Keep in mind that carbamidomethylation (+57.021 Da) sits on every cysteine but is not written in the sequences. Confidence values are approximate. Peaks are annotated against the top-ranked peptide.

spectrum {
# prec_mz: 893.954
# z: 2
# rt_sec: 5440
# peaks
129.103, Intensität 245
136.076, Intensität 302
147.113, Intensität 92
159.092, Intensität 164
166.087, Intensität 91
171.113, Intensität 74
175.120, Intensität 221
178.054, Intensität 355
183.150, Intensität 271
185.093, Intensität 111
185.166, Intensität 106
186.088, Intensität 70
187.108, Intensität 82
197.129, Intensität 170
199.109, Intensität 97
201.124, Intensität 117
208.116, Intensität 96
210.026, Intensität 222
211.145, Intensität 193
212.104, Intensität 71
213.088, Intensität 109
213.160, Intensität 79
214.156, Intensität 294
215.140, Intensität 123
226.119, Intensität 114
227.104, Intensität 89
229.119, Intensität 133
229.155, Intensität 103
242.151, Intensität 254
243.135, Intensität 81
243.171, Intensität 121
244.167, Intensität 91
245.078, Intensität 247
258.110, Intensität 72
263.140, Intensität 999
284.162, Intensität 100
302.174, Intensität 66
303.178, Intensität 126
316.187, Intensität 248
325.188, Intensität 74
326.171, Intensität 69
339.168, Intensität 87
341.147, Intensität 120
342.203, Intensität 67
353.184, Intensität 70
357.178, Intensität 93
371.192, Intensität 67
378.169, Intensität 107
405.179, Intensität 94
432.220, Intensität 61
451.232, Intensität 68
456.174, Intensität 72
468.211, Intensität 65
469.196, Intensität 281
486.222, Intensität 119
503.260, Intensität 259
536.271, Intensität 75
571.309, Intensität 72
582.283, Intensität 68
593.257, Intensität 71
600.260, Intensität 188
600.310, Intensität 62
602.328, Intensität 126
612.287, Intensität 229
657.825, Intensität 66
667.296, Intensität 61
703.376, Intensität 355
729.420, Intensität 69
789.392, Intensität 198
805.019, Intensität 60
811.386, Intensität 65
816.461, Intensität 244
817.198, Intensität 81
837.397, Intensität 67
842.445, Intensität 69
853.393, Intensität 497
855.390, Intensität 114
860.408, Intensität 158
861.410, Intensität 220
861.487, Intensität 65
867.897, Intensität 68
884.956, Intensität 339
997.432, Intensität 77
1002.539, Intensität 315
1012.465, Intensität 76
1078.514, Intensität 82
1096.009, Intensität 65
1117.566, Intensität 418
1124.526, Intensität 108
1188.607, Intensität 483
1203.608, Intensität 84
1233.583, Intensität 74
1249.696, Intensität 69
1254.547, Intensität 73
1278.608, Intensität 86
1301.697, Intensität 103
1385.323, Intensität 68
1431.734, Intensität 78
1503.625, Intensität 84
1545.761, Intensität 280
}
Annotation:
- 175.120: y1 +R
- 303.178: y2 +Q
- 432.220: y3 +E
- 503.260: y4 +A
- 602.328: y5 +V
- 703.376: y6 +T
- 816.461: y7 +L
- 1002.539: y8 +W
- 1117.566: y9 +D
- 1188.607: y10 +A
- 1301.697: y11 +L
- 1545.761: y13 +DE
- 242.151: b2 +QI
- 357.178: b3 +D
- 486.222: b4 +E
- 339.168: b3-H2O
- 468.211: b4-H2O
- 469.196: b4-NH3
- 582.283: b5-NH3
- 214.156: a2
- 884.956: parent-H2O^2
- 159.092: imm W
ID: QIDELADWLTVAEQR (firm)
Elemental formula: C78H123N21O27
Intensity explained: 32%
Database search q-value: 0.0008

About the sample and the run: For digestion, trypsin was used. Spectra were acquired by HCD fragmentation; the instrument was Q Exactive.